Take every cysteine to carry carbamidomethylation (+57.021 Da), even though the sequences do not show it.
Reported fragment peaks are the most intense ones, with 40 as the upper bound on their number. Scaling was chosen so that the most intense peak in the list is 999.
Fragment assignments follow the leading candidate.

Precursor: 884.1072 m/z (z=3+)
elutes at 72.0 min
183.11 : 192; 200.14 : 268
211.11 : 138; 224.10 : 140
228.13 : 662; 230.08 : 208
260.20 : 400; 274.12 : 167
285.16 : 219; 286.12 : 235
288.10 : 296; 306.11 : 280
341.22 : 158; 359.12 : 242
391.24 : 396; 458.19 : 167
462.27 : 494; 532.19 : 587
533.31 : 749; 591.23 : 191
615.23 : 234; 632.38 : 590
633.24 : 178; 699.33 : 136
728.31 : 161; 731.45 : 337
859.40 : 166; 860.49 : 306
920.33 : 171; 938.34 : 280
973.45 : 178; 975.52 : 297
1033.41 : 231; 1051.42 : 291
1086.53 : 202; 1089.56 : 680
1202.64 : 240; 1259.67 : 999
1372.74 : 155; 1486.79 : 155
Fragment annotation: 200.14 -> int. LN-CO, 228.13 -> int. LN, 230.08 -> int. ND, 260.20 -> y2, 274.12 -> int. AAM, 285.16 -> int. NLG, 286.12 -> int. PGM, 288.10 -> b3-H2O, 306.11 -> b3, 341.22 -> int. ILN, 359.12 -> int. NDE, 391.24 -> y3, 458.19 -> int. NDEV, 462.27 -> y4, 532.19 -> int. PGMMD, 533.31 -> y5, 591.23 -> b6, 632.38 -> y6, 633.24 -> int. PGMMDT, 731.45 -> y7, 860.49 -> y8, 920.33 -> b9-H2O, 938.34 -> b9, 975.52 -> y9, 1033.41 -> b10-H2O, 1051.42 -> b10, 1089.56 -> y10, 1202.64 -> y11, 1259.67 -> y12, 1372.74 -> y13, 1486.79 -> y14
Sequence: ASM(+15.99)PGMMDTILNLGLNDEVVAAMIK 0.99
Modifications: oxidation on M3 | Molecular formula: C112H192N28O37S4 | Intensity explained: 87% | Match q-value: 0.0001 | Neutral mass: 2649.300 Da | Residues the ladder does not order: A1-M3, P4-M6, M7-T9, I24-K25

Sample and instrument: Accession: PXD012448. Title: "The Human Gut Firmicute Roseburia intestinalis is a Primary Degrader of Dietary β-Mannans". Biological source: Roseburia intestinalis L1-82. Recorded for this sample: strain: L1-82; genome: PRJNA30005; medium: YCFA with 0.5% glucose; time: mid-exponential phase. Peptides were produced with trypsin as the protease. Tandem mass spectra were obtained on Q Exactive by means of HCD fragmentation.